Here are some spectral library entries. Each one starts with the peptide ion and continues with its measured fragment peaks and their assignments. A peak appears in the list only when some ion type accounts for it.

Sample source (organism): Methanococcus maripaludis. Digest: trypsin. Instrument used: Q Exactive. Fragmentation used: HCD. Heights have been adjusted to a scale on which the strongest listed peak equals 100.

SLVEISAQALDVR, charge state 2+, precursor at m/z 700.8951
173.1290 59 a2+
175.1195 38 y1+
201.1239 89 b2+
229.1190 36 internal VE
274.1881 77 y2+
300.1927 31 b3+
312.1560 9 internal EIS-H2O
330.1657 7 internal EIS
342.2034 6 internal LVE
389.2159 12 y3+
401.2411 7 a4+
411.2252 8 b4-H2O+
429.2357 30 b4+
502.2949 8 y4+
573.3389 15 y5+
772.4335 31 y7+
859.4650 100 y8+
972.5495 47 y9+
1083.5852 6 y10-H2O+
1101.5934 45 y10+
1200.6631 17 y11+
Certainty: 99%

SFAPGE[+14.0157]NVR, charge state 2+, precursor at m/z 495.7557
70.0660 45 imm. P
72.0817 24 imm. V
87.0560 6 imm. N
112.0876 3 imm. R-NH3
120.0813 9 imm. F
127.0870 17 internal PG-CO
141.1026 6 internal AP-CO
155.0819 6 internal PG
158.0929 4 y1-NH3+
169.0977 5 internal AP
175.1194 23 y1+
207.1134 100 a2+
235.1083 68 b2+
298.1393 2 internal PGE[+14.0157]
306.1444 6 b3+
343.1859 77 y6++
378.7046 5 y7++
388.2314 4 y3+
511.2504 3 internal PGE[+14.0157]NV
531.2906 7 y4+
588.3115 36 y5+
668.3365 4 y6-NH3+
685.3643 80 y6+
756.4014 24 y7+
Certainty: 90%